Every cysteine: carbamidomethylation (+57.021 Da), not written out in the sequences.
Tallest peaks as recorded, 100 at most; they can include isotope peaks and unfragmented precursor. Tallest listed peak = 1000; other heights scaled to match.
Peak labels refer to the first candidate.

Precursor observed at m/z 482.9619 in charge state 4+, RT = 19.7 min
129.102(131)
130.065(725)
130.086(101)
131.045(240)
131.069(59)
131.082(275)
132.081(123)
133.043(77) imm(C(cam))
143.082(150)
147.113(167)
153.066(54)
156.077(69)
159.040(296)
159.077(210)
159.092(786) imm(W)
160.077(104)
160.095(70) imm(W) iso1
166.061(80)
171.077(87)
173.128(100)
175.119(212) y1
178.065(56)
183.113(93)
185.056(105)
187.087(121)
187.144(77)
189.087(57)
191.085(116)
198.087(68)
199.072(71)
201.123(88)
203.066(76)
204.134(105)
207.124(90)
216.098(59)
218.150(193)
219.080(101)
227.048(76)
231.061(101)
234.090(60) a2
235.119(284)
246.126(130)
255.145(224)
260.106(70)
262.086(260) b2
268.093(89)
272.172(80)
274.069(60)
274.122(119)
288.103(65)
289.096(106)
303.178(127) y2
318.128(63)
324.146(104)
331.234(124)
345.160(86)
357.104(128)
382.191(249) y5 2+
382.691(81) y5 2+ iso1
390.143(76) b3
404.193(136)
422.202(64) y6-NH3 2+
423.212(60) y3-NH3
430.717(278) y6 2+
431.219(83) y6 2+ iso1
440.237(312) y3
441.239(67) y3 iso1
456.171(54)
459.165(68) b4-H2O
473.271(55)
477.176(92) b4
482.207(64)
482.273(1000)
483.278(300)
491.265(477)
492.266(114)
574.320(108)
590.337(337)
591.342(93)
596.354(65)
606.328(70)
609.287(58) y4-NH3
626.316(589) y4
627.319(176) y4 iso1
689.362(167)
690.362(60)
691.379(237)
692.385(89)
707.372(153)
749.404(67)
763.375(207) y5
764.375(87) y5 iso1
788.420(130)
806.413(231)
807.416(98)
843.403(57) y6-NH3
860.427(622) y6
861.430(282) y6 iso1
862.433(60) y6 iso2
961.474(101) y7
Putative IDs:
1. TCQSWSSMTPHWHQR 0.99
Modifications: only the fixed ones | Chemical formula: C82H117N27O24S2 | Calculated monoisotopic mass: 1927.8206 Da | Mass error: -1.1 ppm | Share of listed intensity explained: 33% | Bonds covered: 10 of 14 | Taxon: Homo sapiens | Precursor neutral mass: 1927.818 Da

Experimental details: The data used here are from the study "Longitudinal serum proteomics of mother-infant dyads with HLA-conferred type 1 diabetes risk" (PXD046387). This sample is of Homo sapiens origin. The protease here was trypsin. How were the spectra acquired? On Q Exactive HF, using HCD.